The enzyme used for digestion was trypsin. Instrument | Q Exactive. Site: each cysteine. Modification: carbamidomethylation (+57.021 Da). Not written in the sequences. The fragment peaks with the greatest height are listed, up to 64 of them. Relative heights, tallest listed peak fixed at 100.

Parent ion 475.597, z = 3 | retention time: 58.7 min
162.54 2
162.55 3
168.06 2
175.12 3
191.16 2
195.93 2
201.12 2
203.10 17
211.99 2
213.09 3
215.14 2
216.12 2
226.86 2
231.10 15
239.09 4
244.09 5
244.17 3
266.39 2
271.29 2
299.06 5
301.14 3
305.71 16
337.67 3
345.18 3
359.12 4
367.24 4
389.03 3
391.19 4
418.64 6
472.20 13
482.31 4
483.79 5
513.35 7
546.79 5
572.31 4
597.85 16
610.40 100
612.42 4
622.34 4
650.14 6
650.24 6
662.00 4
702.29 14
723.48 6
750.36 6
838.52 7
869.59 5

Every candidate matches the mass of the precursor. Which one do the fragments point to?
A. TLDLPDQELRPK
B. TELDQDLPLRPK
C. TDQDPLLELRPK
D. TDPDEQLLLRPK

B fits best.

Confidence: very strong, 99%
Ions assigned: 244.17 is y2 +PK, 513.35 is y4 +LR, 610.40 is y5 +P, 305.71 is y5++, 723.48 is y6 +L, 838.52 is y7 +D, 483.79 is y8++ +Q, 597.85 is y10++ +LD, 231.10 is b2 +TE, 702.29 is b6, 213.09 is b2-H2O, 203.10 is a2, 244.09 is int DQ, 359.12 is int DQD, 367.24 is int PLR, 472.20 is int LDQD